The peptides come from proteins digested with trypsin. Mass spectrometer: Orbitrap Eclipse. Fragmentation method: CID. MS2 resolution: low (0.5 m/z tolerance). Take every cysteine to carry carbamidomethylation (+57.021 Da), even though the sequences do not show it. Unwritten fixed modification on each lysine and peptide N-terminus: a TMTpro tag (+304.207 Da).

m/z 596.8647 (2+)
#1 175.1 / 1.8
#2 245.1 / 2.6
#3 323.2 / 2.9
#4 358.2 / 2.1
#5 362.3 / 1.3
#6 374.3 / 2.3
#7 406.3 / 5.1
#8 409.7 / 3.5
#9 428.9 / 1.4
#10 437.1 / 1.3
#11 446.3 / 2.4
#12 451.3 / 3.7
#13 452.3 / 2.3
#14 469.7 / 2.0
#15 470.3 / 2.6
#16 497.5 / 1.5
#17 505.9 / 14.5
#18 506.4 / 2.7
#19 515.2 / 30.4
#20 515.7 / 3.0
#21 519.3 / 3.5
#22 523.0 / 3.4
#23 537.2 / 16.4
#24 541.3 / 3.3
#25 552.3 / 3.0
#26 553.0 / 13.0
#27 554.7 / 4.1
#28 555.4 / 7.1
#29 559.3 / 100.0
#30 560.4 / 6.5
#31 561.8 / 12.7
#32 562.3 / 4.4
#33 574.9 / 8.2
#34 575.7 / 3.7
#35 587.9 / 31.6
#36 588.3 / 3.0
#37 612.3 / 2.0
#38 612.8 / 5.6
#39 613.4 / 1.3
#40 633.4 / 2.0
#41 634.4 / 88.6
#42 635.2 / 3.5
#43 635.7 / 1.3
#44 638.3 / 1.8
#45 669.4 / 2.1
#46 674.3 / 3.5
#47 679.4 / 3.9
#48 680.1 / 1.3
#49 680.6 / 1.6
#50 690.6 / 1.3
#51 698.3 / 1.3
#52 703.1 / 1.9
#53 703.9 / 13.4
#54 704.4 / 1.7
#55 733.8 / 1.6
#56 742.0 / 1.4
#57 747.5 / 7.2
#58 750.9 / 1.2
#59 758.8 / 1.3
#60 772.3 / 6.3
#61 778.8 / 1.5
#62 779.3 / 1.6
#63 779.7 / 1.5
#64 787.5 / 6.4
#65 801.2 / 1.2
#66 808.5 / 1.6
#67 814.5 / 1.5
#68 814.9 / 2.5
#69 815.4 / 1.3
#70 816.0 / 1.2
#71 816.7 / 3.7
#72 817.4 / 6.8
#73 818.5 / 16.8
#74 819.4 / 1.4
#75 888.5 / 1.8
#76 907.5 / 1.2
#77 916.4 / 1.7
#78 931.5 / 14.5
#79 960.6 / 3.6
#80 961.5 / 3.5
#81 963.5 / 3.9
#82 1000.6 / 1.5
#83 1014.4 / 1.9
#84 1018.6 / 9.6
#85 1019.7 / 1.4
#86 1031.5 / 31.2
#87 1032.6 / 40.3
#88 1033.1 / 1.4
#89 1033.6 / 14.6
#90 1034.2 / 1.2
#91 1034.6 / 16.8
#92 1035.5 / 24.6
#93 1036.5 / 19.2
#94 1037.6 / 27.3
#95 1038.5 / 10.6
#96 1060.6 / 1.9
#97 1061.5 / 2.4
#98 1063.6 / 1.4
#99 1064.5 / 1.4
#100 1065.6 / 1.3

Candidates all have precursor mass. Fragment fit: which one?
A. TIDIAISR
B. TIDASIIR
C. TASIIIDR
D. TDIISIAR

TIDIAISR, candidate A. b and y ions matched in the spectrum: 12 for A, 9 for B, 4 for C and 8 for D.

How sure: firm
Labelled peaks: y2-17 (245.1), y3-17 (358.2), b1 (406.3), y4 (446.3), b2 (519.3), y5-18 (541.3), y5 (559.3), y5 isotope (560.4), parent-18^2+ (587.9), b3 (634.4), b3 isotope (635.2), b4 (747.5), y7 (787.5), b5 (818.5), b5 isotope (819.4), b6 (931.5), b7 (1018.6), b7 isotope (1019.7)